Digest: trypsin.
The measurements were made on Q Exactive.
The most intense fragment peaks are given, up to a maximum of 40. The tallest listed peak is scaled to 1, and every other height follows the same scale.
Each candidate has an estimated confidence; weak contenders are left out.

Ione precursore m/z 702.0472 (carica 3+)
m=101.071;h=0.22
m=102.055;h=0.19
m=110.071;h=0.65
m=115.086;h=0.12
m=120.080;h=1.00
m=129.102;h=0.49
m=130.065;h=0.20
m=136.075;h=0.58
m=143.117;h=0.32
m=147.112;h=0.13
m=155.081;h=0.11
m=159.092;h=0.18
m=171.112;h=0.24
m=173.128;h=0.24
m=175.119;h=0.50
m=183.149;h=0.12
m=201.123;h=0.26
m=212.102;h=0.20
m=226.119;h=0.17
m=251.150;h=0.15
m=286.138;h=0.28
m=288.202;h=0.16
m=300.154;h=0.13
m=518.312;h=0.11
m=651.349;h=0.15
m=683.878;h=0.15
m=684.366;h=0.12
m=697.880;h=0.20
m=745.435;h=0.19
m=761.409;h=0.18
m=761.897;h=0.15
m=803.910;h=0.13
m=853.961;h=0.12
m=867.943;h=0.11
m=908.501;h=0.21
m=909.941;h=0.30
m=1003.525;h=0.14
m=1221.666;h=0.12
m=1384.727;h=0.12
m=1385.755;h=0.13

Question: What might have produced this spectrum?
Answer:
- VADIALHYANKYNIMLVR (secure, 99%)

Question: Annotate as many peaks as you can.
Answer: 175.119 -> y1 | 518.312 -> y4 | 745.435 -> y6 | 908.501 -> y7 | 1221.666 -> y10 | 1384.727 -> y11 | 761.409 -> y12^2 | 171.112 -> b2 | 286.138 -> b3 | 251.150 -> y4-NH3^2 | 684.366 -> y11-NH3^2 | 143.117 -> a2 | 300.154 -> internal ADI | 110.071 -> Imm-H | 136.075 -> Imm-Y